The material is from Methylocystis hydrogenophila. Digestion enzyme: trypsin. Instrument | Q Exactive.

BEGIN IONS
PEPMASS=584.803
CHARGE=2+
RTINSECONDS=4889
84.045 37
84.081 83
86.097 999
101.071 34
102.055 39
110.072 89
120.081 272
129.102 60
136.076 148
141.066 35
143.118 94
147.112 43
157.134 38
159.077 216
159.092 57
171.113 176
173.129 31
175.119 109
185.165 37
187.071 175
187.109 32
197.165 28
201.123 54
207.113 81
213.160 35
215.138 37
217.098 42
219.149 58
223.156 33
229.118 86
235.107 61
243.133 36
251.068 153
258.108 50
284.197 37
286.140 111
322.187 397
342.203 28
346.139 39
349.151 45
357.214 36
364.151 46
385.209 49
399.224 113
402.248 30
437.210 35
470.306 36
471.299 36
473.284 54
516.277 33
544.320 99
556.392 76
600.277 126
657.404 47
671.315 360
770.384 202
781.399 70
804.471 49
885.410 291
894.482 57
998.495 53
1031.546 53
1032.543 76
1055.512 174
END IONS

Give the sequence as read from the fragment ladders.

The precursor's neutral mass is 1167.591 Da, given m/z 584.803 and charge 2+.

y ions, from the C-terminus, starting at water plus a proton (19.018):
y1 175.119: +156.101 = R
y2 322.187: +147.068 = F
y3 437.210: +115.023 = D
y4 600.277: +163.067 = Y
y5 671.315: +71.038 = A
y6 770.384: +99.069 = V
y7 885.410: +115.026 = D
y8 998.495: +113.085 = L/I
y9 1055.512: +57.017 = G
Subtracting the last y ion from MH+: 113.09 = L/I

Starting from a proton (1.007), the b series reads from the N-terminus:
b2 171.113: +170.106 = possibly A + V, or G + L/I (order not shown)
b3 284.197: +113.084 = L/I
b4 399.224: +115.027 = D

This spectrum was matched to LGLDVAYDFR, which has a computed mass of 1167.592 Da. These steps cannot tell L from I.

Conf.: very high
Matched peaks: 86.097 [imm. L/I], 120.081 [imm. F], 136.076 [imm. Y], 143.118 [a2], 171.113 [b2], 175.119 [y1], 201.123 [int(LD-CO)], 229.118 [int(LD)], 284.197 [b3], 286.140 [int(GLD)], 322.187 [y2], 385.209 [int(GLDV)], 399.224 [b4], 437.210 [y3], 600.277 [y4], 671.315 [y5], 770.384 [y6], 885.410 [y7], 998.495 [y8], 1055.512 [y9]
Apparently also in the isolation window: FSEFLAAIGGR/2 at m/z 584.31, with 235.107 [b2], 364.151 [b3], 402.248 [y4], 473.284 [y5], 544.320 [y6], 657.404 [y7], 804.471 [y8]